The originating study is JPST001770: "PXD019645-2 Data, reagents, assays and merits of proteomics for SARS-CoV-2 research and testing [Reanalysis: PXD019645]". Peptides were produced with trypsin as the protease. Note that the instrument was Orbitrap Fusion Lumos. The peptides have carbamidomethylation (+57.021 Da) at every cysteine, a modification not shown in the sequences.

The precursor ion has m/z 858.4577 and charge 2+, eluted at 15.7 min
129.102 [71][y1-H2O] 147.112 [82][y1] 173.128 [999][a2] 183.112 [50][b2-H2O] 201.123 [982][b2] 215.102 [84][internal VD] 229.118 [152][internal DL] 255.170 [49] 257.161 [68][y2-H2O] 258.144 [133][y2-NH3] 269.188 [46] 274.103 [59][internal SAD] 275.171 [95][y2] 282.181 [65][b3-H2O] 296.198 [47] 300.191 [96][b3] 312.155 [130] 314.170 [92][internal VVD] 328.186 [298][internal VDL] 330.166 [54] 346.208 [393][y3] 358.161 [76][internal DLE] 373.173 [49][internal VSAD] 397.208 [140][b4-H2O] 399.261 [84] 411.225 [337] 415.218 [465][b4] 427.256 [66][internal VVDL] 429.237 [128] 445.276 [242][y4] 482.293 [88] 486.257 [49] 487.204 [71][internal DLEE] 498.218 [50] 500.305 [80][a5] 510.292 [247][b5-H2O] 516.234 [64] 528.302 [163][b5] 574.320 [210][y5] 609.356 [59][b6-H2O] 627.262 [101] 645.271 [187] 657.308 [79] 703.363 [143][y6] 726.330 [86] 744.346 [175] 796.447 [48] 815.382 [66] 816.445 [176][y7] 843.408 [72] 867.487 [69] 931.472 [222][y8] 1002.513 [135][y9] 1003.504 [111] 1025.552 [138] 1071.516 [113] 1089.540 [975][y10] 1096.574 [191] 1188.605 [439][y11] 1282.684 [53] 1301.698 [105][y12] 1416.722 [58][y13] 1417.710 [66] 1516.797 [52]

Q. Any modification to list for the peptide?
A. No modifications to list.

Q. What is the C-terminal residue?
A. K, lysine.

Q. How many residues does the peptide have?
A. It contains 16 residues.

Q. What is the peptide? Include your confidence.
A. TVVDLVSADLEEVAQK (confidence 99%)

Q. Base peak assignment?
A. Ion: a2. m/z: 173.128. Corresponds to the first 2 residues (TV), charge 1+, minus CO.